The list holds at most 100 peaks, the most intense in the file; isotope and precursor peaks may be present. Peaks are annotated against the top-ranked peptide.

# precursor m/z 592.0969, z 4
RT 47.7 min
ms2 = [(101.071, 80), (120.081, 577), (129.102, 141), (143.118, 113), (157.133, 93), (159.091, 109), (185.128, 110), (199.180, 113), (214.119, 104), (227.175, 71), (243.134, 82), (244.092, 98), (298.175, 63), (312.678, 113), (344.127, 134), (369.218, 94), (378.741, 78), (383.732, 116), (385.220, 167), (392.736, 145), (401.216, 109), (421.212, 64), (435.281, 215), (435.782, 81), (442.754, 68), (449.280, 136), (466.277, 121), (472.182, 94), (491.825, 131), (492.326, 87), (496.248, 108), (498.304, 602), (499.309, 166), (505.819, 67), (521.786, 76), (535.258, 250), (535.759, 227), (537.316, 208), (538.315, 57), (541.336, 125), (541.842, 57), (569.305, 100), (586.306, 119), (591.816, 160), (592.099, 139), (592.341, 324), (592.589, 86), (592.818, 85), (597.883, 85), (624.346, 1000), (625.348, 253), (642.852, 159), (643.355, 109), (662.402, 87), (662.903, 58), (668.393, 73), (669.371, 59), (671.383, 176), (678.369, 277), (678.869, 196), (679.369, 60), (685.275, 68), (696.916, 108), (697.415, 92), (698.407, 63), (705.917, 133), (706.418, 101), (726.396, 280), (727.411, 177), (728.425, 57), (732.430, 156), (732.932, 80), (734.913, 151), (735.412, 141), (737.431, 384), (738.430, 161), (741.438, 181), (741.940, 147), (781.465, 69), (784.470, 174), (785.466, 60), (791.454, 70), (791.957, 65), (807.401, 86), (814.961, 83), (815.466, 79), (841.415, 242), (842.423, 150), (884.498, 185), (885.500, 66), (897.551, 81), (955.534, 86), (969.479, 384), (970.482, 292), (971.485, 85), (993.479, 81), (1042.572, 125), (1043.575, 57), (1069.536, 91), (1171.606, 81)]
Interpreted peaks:
466.277: y3 +YRK
537.316: y4 +A
624.346: y5 +S
312.678: y5(2+)
737.431: y6 +L
369.218: y6(2+)
884.498: y7 +F
442.754: y7(2+)
955.534: y8 +A
1042.572: y9 +S
521.786: y9(2+)
1171.606: y10 +E
586.306: y10(2+)
642.852: y11(2+) +L
678.369: y12(2+) +A
734.913: y13(2+) +L
791.454: y14(2+) +L
732.430: y19(3+)
671.383: b6
784.470: b7 +I
392.736: b7(2+)
897.551: b8 +L
449.280: b8(2+)
505.819: b9(2+) +L
541.336: b10(2+) +A
597.883: b11(2+) +L
662.402: b12(2+) +E
705.917: b13(2+) +S
741.438: b14(2+) +A
814.961: b15(2+) +F
129.102: y1-H2O
669.371: y12-H2O(2+)
726.396: y13-NH3(2+)
383.732: b7-H2O(2+)
696.916: b13-H2O(2+)
143.118: a2
592.099: precursor(4+)
157.133: int LA-CO
185.128: int LA
199.180: int IL-CO
227.175: int IL
243.134: int LE
120.081: Imm-F
538.315: y4 iso1
541.842: b10(2+) iso1
625.348: y5 iso1
643.355: y11(2+) iso1
662.903: b12(2+) iso1
678.869: y12(2+) iso1
679.369: y12(2+) iso2
697.415: b13-H2O(2+) iso1
706.418: b13(2+) iso1
735.412: y13(2+) iso1
738.430: y6 iso1
741.940: b14(2+) iso1
791.957: y14(2+) iso1
815.466: b15(2+) iso1
885.500: y7 iso1
1043.575: y9 iso1
Peptide matches:
1. GLSREKILLALESAFLSAYRK [confident]
Mods: none
Molecular formula: C108H181N29O30
Monoisotopic mass: 2364.3529 Da
Explained intensity: 60%
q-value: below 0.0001
Species: Akkermansia muciniphila
Precursor neutral mass: 2364.358 Da
Residues whose order the peaks leave open: G1-L2, S3-K6, Y19-K21

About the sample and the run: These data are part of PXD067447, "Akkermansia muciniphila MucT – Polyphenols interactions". The sample comes from Akkermansia muciniphila ATCC BAA-835. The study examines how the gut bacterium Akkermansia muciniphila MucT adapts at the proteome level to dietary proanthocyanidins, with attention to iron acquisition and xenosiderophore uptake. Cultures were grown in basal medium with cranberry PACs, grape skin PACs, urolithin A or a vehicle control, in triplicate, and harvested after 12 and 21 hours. Conditions of this sample: strain: MucT (ATCC BAA-835); material: cells; medium: basal medium; treatment: vehicle control; time: 21 h. Proteins were subjected to digestion with trypsin. Acquisition details: instrument Orbitrap Exploris 480, fragmentation HCD.